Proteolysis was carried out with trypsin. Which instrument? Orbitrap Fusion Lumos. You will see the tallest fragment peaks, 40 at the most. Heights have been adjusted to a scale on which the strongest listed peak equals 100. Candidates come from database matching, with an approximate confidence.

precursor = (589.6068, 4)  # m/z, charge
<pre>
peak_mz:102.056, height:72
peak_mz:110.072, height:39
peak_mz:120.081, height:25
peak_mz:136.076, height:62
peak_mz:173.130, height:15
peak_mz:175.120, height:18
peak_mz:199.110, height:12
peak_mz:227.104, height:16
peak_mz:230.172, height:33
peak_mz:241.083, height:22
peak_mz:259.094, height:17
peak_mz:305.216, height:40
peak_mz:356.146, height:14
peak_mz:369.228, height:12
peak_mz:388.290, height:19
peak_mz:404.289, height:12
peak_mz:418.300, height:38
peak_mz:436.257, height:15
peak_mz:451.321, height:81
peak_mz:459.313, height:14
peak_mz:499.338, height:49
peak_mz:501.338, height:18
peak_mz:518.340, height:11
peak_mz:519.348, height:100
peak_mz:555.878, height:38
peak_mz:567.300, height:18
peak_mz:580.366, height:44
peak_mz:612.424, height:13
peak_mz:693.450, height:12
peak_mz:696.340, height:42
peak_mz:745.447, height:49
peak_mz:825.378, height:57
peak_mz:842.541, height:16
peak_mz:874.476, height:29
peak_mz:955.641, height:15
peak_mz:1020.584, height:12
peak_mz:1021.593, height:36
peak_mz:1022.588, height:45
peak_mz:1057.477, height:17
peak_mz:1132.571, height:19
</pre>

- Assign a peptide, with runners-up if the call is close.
  (+304.21)-LTPEEEEILNK(+304.21)K(+304.21), very high, 99%

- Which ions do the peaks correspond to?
  E immonium at 102.056 | cleaved tag at 305.216 | internal-PEE at 356.146 | b1 at 418.300 | y1 at 451.321 | y3++ at 499.338 | b2-H2O at 501.338 | b2 at 519.348 | y4++ at 555.878 | y5++ at 612.424 | b4 at 745.447 | b5 at 874.476 | b7 at 1132.571

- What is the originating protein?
  Small ribosomal subunit protein eS8 (Rps8, P62242), residues 129 to 140.

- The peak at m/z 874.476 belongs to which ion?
  mz=874.476; ion=b5; description=the first 5 residues (LTPEE), charge 1+

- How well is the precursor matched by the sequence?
  The calculated m/z comes out at 589.6042, for an error of +4.3 ppm.